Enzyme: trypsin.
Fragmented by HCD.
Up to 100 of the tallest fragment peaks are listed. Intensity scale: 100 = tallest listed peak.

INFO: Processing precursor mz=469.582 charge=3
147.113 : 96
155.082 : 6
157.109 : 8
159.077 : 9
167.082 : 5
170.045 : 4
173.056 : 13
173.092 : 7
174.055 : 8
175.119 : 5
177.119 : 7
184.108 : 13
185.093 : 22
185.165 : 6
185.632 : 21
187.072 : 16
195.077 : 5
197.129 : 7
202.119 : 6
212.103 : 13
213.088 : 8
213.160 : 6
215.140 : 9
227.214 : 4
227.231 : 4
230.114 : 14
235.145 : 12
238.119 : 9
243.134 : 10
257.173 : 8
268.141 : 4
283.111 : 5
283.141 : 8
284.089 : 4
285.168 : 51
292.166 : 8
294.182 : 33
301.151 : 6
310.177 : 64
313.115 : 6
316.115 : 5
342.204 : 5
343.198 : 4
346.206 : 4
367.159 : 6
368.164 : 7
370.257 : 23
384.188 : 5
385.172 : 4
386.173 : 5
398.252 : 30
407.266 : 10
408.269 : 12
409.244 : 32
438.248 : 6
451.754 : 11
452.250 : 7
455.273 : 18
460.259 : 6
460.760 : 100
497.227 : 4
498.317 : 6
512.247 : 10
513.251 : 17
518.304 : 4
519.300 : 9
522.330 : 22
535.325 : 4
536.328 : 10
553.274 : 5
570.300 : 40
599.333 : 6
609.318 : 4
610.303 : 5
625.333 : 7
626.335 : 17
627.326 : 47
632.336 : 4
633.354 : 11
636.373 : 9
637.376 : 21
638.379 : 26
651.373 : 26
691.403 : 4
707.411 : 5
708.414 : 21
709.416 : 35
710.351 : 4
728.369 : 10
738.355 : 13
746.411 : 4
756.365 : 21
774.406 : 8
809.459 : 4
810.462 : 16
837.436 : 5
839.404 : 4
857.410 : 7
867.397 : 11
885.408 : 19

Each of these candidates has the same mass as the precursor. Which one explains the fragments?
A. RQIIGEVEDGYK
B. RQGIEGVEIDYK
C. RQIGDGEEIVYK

Result: C, RQIGDGEEIVYK. In terms of matched b and y ions, the counts are 4 for A, 4 for B and 13 for C.

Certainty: 0.99
Fragment ions: 147.113 y1, 159.077 GE-CO internal, 173.056 GD internal, 185.165 IV-CO internal, 187.072 GE internal, 213.160 IV internal, 215.140 EI-CO internal, 243.134 EI internal, 257.173 a2, 268.141 b2-NH3, 285.168 b2, 292.166 y2-H2O, 310.177 y2, 316.115 GEE internal, 342.204 EIV internal, 370.257 a3, 398.252 b3, 409.244 y3, 438.248 b4-NH3, 455.273 b4, 522.330 y4, 553.274 b5-NH3, 570.300 b5, 609.318 b6-H2O, 627.326 b6, 651.373 y5, 728.369 a7, 738.355 b7-H2O, 756.365 b7, 837.436 y7, 857.410 a8, 867.397 b8-H2O, 885.408 b8
Further peaks fit a co-eluting peptide: QTATQLFK (2+, m/z 468.76): 230.114 b2, 294.182 y2, 301.151 b3, 407.266 y3, 535.325 y4, 636.373 y5, 707.411 y6